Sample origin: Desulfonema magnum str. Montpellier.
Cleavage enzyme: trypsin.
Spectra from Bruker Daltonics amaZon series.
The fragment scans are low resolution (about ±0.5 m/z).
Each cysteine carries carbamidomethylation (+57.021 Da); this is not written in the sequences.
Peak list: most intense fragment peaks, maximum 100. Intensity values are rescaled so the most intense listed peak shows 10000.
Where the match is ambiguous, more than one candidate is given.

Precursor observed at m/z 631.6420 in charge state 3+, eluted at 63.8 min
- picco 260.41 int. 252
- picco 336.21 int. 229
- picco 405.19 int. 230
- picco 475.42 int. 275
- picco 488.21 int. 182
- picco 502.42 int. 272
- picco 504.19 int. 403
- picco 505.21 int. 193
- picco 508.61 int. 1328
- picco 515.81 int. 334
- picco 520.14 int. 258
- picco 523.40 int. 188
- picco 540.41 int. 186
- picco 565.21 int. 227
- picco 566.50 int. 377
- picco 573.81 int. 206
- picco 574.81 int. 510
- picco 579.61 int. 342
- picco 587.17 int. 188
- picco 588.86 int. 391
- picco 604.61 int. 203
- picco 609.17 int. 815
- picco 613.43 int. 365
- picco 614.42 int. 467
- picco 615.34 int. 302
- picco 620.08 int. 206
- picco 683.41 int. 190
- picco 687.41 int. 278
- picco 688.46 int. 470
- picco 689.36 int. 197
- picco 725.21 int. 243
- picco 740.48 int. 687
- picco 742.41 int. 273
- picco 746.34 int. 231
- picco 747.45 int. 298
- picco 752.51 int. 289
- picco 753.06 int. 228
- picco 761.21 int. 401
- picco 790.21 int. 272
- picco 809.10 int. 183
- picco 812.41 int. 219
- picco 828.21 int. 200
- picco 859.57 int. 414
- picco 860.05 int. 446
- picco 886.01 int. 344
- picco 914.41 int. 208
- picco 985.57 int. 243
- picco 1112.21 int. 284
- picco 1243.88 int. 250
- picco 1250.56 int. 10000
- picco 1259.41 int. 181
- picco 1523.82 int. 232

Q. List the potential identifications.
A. EFIKDEDRNPEFPTR (0.99)

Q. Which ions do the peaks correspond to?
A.
508.61	y8++ or b8-H2O++
520.14	y4
566.50	y9++
588.86	y14+++
687.41	b11++
688.46	y11++
746.34	y6
860.05	b14++

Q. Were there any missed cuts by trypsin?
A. It contains 2, located after K4 and R8.

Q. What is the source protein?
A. Redox complex linked to DsrAB, iron-sulfur binding subunit (dsrO, A0A975GKP3), residues 193 to 207.

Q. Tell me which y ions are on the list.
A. y4, y6, y9, y11 and y14.

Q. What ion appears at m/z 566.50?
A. The peak at m/z 566.50 is the ion y9++, which here means the last 9 residues (DRNPEFPTR), charge 2+.